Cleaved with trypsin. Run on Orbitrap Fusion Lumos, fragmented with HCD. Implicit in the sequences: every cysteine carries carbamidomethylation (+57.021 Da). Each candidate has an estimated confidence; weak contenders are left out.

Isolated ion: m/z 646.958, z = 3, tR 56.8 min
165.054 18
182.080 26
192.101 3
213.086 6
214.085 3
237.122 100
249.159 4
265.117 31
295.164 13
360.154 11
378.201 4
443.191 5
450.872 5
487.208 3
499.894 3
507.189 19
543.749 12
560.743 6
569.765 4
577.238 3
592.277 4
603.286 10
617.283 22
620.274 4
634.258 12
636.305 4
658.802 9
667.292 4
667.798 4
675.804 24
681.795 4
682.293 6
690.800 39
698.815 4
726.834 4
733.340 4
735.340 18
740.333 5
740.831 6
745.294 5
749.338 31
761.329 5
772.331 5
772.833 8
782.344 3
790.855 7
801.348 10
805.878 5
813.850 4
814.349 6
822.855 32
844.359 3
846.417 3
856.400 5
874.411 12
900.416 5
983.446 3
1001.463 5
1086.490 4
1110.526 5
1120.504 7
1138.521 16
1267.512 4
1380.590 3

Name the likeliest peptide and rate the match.
TYLNGDHVTHPDFM[+15.9949]LY
Assignment confidence: high, 99%

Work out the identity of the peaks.
182.08 is y1 | 213.09 is PD internal | 237.12 is a2 | 265.12 is b2 | 295.16 is y2 | 360.15 is PDF internal | 378.20 is b3 | 507.19 is PDFM[+15.9949] internal | 569.77 is b10 2+ | 620.27 is PDFM[+15.9949]L internal | 667.29 is b12-NH3 2+ | 667.80 is b12-NH3 2+ M+1 | 675.80 is b12 2+ | 740.33 is b13-H2O 2+ | 740.83 is b13-NH3 2+ | 749.34 is b13 2+ | 772.33 is y13-H2O 2+ | 772.83 is y13-H2O 2+ M+1 | 801.35 is b7 | 813.85 is b14-H2O 2+ | 814.35 is b14-NH3 2+ | 822.86 is b14 2+ | 900.42 is b8 | 983.45 is b9-H2O | 1001.46 is b9 | 1110.53 is a10 | 1120.50 is b10-H2O | 1138.52 is b10